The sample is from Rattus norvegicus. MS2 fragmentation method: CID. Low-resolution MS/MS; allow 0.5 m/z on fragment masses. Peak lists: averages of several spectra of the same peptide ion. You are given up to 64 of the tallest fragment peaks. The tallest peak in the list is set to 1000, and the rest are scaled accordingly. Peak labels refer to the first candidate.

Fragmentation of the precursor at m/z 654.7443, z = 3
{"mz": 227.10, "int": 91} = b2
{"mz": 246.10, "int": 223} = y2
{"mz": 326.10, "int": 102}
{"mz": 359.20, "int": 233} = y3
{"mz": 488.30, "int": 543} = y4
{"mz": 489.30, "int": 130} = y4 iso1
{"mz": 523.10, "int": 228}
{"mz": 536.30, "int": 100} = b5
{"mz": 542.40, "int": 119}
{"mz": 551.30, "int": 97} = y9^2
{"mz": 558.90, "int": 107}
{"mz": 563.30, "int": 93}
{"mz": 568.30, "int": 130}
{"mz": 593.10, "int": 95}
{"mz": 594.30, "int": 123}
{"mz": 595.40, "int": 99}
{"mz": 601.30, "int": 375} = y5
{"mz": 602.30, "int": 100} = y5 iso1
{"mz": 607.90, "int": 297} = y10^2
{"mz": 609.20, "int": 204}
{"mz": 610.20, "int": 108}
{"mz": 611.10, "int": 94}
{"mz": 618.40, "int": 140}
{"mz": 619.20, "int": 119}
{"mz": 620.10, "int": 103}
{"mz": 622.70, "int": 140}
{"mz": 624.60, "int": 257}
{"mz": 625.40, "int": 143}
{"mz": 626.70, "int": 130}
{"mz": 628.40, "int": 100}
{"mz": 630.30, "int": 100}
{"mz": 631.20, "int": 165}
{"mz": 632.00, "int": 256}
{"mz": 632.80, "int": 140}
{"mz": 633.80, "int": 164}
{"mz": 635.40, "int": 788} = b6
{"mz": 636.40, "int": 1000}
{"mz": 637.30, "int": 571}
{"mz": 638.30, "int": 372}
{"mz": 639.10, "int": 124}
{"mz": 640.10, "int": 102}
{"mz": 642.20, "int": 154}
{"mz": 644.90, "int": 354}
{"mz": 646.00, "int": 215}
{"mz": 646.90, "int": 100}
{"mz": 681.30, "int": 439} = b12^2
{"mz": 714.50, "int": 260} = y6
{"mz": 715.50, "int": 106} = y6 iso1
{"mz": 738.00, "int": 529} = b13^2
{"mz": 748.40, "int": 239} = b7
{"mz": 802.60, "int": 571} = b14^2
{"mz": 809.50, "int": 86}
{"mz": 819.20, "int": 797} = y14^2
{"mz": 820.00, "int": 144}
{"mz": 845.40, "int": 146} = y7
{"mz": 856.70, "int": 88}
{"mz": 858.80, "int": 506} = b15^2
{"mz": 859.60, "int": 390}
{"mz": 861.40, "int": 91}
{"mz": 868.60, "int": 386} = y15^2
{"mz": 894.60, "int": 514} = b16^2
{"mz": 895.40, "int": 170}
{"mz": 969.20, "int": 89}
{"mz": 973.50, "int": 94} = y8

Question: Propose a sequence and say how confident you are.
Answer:
  ILVPLVLLQQMLLELAR | 99%